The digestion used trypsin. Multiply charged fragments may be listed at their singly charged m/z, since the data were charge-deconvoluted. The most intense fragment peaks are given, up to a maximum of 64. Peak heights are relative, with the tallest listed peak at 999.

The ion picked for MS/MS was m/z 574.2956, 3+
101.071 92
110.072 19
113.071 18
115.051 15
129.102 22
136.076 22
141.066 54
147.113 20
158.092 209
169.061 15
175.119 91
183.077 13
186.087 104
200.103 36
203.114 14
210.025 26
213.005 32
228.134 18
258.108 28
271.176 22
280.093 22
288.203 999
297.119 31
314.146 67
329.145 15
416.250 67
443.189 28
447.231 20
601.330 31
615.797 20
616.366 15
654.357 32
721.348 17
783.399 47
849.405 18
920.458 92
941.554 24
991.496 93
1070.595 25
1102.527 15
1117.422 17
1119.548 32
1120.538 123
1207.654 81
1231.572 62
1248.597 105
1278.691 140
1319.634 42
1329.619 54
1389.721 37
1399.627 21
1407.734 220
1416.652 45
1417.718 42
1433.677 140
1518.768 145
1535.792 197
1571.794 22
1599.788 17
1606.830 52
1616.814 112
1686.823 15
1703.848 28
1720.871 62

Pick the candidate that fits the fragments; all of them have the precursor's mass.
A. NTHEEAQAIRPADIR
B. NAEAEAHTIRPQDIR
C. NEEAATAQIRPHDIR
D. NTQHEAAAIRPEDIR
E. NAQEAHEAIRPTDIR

E

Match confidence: high, 99%
Peak labels: 101.071 Q immonium, 110.072 H immonium, 158.092 a_2, 169.061 b_2-17, 175.119 y_1, 186.087 b_2, 200.103 internal-AQ, 258.108 internal-QE, 271.176 y_2-17, 288.203 y_2, 297.119 b_3-17, 314.146 b_3, 329.145 internal-AQE, 443.189 b_4, 601.330 y_5, 941.554 y_8, 1070.595 y_9, 1207.654 y_10, 1278.691 y_11, 1389.721 y_12-18, 1407.734 y_12, 1416.652 b_13-17, 1433.677 b_13, 1518.768 y_13-17, 1535.792 y_13, 1606.830 y_14, 1720.871 precursor